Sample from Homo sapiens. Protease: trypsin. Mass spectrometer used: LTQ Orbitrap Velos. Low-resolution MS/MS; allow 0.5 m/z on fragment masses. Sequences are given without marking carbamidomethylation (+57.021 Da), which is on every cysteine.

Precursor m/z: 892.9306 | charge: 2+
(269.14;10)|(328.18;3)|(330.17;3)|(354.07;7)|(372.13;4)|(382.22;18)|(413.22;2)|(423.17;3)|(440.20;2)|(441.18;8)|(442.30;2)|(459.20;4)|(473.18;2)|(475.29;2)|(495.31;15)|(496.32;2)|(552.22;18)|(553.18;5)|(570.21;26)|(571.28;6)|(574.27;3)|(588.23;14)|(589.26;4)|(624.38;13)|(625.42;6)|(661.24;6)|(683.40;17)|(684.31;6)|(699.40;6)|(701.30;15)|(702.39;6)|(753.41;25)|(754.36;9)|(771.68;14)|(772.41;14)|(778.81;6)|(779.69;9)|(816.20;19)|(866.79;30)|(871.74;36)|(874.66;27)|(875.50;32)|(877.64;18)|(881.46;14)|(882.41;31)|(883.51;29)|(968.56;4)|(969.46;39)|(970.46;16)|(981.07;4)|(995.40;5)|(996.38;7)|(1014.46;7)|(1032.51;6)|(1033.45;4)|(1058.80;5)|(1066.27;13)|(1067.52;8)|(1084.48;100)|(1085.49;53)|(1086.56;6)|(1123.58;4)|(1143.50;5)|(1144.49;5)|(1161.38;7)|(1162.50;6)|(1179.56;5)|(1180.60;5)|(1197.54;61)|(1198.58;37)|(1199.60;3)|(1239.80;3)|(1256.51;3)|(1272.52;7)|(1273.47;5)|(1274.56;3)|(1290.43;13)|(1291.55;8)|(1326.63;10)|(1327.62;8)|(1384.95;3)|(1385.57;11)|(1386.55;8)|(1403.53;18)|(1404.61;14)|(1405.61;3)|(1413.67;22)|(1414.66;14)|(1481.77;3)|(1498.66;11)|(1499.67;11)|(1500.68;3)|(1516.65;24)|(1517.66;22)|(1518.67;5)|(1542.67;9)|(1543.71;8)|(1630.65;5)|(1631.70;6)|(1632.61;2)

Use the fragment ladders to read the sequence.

Precursor record: m/z 892.9306 | charge 2+ | neutral mass 1783.847 Da.

y ladder (C-terminus first), start = water + proton (19.018):
y2 269.14: +250.12 = a gap (could be H + L/I, or S + Y, in either order)
y3 382.22: +113.08 = L/I
y4 495.31: +113.09 = L/I
y5 624.38: +129.07 = E
y6 753.41: +129.03 = E
y7 882.41: +129.00 = E
y8 969.46: +87.05 = S
y9 1084.48: +115.02 = D
y10 1197.54: +113.06 = L/I
y11 1326.63: +129.09 = E
y12 1413.67: +87.04 = S
y13 1542.67: +129.00 = E
Final y -> MH+: 242.18 = a gap (could be E + L/I, or K/Q + N, in either order)

In the b series, reading runs from the N-terminus and begins at a proton (1.007):
b? 372.13: +371.12 = a gap (residues unknown)
b? 459.20: +87.07 = S
b? 588.23: +129.03 = E
b? 701.30: +113.07 = L/I
b? 816.20: +114.90 = D
b? 1032.51: +216.31 = a gap (could be D + T, or E + S, in either order)
b? 1161.38: +128.87 = E
b? 1290.43: +129.05 = E
b? 1403.53: +113.10 = L/I
b? 1516.65: +113.12 = L/I
b? 1630.65: +114.00 = N
What is left from the last b ion to MH+ less water: 136.19 = a gap (residues unknown)

Putting the steps together: [242.18]ESELDSEEELLN[136.19]. This is not a full sequence. L is written for L/I.

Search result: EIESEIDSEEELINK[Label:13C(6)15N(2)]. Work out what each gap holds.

EI weighs 242.127, for the gap of 242.18.
K[Label:13C(6)15N(2)] weighs 136.109, for the gap of 136.19.
The whole peptide comes to 1783.845 Da, against 1783.847 measured.

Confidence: 99%
Interpreted peaks:
* 269.14 = y2
* 382.22 = y3
* 495.31 = y4
* 624.38 = y5
* 753.41 = y6
* 882.41 = y7
* 969.46 = y8
* 1084.48 = y9
* 1197.54 = y10
* 1326.63 = y11
* 1413.67 = y12
* 1542.67 = y13
* 372.13 = b3
* 459.20 = b4
* 588.23 = b5
* 701.30 = b6
* 816.20 = b7
* 1032.51 = b9
* 1161.38 = b10
* 1290.43 = b11
* 1403.53 = b12
* 1516.65 = b13
* 1630.65 = b14
* 1179.56 = y10-H2O
* 354.07 = b3-H2O
* 441.18 = b4-H2O
* 570.21 = b5-H2O
* 683.40 = b6-H2O
* 1014.46 = b9-H2O
* 1143.50 = b10-H2O
* 1272.52 = b11-H2O
* 1385.57 = b12-H2O
* 1498.66 = b13-H2O
* 442.30 = b4-H2O M+1
* 496.32 = y4 M+1
* 571.28 = b5-H2O M+1
* 589.26 = b5 M+1
* 625.42 = y5 M+1
* 702.39 = b6 M+1
* 754.36 = y6 M+1
* 970.46 = y8 M+1
* 1033.45 = b9 M+1
* 1085.49 = y9 M+1
* 1162.50 = b10 M+1
* 1198.58 = y10 M+1
* 1273.47 = b11-H2O M+1
* 1291.55 = b11 M+1
* 1327.62 = y11 M+1
* 1386.55 = b12-H2O M+1
* 1404.61 = b12 M+1
* 1414.66 = y12 M+1
* 1499.67 = b13-H2O M+1
* 1517.66 = b13 M+1
* 1543.71 = y13 M+1
* 1631.70 = b14 M+1